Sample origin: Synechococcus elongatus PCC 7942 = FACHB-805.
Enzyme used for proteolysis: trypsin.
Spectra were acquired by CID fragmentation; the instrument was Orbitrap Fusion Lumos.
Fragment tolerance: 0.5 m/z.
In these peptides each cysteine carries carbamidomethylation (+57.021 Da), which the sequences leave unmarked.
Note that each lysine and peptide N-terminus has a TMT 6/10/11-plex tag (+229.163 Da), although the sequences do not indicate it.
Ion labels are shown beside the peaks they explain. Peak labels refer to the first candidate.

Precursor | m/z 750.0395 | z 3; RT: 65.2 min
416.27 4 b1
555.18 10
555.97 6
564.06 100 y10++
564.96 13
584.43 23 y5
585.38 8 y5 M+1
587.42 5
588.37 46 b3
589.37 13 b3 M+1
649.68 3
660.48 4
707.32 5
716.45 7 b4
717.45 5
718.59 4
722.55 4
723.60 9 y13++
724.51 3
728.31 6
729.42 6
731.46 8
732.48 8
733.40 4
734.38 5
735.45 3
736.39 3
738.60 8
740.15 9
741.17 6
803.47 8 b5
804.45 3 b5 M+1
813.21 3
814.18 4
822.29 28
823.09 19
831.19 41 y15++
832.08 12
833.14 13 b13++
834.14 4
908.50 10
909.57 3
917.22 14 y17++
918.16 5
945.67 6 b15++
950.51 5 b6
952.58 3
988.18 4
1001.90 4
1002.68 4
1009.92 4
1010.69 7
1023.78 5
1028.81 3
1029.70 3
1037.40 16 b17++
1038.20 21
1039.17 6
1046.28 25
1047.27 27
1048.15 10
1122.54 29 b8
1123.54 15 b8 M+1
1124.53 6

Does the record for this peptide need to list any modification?
Modifications to report: none.

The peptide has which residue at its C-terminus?
Arginine, written R.

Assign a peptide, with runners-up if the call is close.
* WGDQSFGDNSGQRPQLAR, probability 99%

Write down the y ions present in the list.
y5, y10, y13, y15 and y17.

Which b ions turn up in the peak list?
b1, b3, b4, b5, b6, b8, b13, b15 and b17.